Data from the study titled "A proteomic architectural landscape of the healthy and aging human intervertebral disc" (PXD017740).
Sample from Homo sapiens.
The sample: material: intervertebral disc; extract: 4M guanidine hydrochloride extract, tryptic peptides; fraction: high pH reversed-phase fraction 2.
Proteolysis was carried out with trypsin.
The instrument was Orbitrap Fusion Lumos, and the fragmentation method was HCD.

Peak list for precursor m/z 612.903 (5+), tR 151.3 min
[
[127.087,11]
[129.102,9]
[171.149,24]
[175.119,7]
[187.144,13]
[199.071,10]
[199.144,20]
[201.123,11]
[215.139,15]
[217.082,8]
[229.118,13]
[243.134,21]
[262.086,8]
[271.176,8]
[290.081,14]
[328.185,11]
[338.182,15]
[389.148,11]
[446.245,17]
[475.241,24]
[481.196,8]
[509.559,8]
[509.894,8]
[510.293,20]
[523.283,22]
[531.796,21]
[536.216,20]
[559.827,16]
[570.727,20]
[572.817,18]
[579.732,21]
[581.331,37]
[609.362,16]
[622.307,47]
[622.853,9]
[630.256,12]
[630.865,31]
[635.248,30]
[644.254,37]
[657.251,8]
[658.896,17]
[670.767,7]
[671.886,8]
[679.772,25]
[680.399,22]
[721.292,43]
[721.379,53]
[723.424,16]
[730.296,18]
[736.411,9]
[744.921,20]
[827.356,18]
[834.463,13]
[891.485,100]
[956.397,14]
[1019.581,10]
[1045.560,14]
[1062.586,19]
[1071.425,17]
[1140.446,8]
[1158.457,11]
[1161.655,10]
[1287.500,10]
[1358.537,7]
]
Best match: C(cam)EVMHGIEDSEATLEVVVK(carb)GIVFHYR (0.90)
Molecular formula: C134H210N36O42S2; Explained intensity: 86%; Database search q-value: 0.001; Neutral mass: 3059.479 Da; Residues the ladder does not order: C1-E2, M4-H5, G6-I7
Peak identities: 175.119 is y1+, 338.182 is y2+, 475.241 is y3+, 622.307 is y4+, 721.379 is y5+, 834.463 is y6+, 891.485 is y7+, 446.245 is y7++, 1062.586 is y8+, 531.796 is y8++, 1161.655 is y9+, 581.331 is y9++, 630.865 is y10++, 680.399 is y11++, 744.921 is y12++, 290.081 is b2+, 389.148 is b3+, 657.251 is b5+, 827.356 is b7+, 956.397 is b8+, 1071.425 is b9+, 536.216 is b9++, 1158.457 is b10+, 579.732 is b10++, 1287.500 is b11+, 644.254 is b11++, 1358.537 is b12+, 679.772 is b12++, 730.296 is b13++, 1045.560 is y8-NH3+, 523.283 is y8-NH3++, 572.817 is y9-NH3++, 671.886 is y11-NH3++, 736.411 is y12-NH3++, 1140.446 is b10-H2O+, 570.727 is b10-H2O++, 635.248 is b11-H2O++, 670.767 is b12-H2O++, 721.292 is b13-H2O++, 262.086 is a2+, 171.149 is internal VV-CO, 187.144 is internal TL-CO, 199.071 is internal SE-H2O, 199.144 is internal VV, 201.123 is internal EV-CO, 215.139 is internal TL, 217.082 is internal SE, 229.118 is internal EV, 243.134 is internal IE, 271.176 is internal VK(carb), 328.185 is internal EVV